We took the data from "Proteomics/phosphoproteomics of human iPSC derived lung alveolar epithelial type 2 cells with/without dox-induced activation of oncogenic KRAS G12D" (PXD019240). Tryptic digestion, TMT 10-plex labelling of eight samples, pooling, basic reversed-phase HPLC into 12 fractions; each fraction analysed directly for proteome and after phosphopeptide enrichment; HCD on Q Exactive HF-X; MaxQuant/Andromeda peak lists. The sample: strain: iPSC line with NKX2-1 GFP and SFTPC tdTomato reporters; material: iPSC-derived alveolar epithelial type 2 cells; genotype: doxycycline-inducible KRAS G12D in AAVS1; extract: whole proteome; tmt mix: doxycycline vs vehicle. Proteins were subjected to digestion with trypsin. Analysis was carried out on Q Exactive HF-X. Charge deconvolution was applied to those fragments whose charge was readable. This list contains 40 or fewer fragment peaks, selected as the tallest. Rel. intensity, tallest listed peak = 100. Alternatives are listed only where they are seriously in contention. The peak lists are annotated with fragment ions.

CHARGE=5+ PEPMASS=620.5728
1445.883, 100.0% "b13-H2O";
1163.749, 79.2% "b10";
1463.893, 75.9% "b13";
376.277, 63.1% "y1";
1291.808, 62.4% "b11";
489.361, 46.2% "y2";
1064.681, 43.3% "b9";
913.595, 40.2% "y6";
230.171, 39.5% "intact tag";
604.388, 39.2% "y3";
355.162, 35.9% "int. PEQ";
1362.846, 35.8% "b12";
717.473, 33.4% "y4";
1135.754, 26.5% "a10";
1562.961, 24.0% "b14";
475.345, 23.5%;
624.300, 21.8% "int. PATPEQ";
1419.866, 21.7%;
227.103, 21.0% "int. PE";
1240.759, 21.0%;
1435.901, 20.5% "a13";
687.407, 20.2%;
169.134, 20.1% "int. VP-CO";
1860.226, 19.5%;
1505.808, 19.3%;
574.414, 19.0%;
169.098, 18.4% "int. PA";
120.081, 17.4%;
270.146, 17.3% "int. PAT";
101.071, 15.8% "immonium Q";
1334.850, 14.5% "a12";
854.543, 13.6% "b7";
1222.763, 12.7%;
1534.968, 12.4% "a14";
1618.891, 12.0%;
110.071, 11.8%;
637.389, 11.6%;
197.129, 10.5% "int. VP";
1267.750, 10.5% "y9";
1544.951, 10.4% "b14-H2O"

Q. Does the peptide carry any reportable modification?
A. Yes, modified as follows: a TMT 6/10/11-plex tag on the N-terminus and a TMT 6/10/11-plex tag on K26.

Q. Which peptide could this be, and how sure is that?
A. [+229.1629]-GVAGALRPLVQATVPATPEQPVLDLK[+229.1629] (99%)

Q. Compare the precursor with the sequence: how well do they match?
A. Since the calculated m/z is 620.5727, the error works out to +0.2 ppm.

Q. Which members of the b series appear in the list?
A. b7, b9, b10, b11, b12, b13 and b14.